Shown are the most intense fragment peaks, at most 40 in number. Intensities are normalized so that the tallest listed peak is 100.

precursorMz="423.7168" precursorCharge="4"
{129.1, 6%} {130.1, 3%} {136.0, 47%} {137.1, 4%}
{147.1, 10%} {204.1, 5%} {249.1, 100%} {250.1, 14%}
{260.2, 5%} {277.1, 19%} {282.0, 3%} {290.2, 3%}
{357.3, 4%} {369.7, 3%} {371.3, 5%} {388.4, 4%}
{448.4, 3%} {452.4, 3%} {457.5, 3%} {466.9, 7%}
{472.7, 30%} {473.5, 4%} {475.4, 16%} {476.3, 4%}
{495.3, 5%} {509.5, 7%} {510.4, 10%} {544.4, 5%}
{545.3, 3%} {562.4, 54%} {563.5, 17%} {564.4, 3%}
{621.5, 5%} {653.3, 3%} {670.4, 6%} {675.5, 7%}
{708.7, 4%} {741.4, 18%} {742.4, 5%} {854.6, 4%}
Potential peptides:
- YIC(pam)DHQDALSSKLK 0.70
Precursor neutral mass: 1690.838 Da
Identified fragments:
- y1-H2O, 129.1
- Y immonium, 136.0
- y1, 147.1
- a2, 249.1
- y2, 260.2
- b2, 277.1
- y3-NH3, 371.3
- y3, 388.4
- y12+++, 472.7
- y4, 475.4
- y4 iso1, 476.3
- y9++, 495.3
- y5-H2O, 544.4
- y5, 562.4
- y5 iso1, 563.5
- y11++, 621.5
- y6, 675.5

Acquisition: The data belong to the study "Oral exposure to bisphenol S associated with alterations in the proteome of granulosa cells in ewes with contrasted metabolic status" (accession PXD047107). Biological source: Ovis aries. Conditions of this sample: strain: Ile-de-France; material: granulosa cells from preovulatory follicles; fraction: gel band 2. For digestion, trypsin was used. Acquisition instrument: LTQ Orbitrap Velos. Fragment m/z values are accurate only to about 0.5.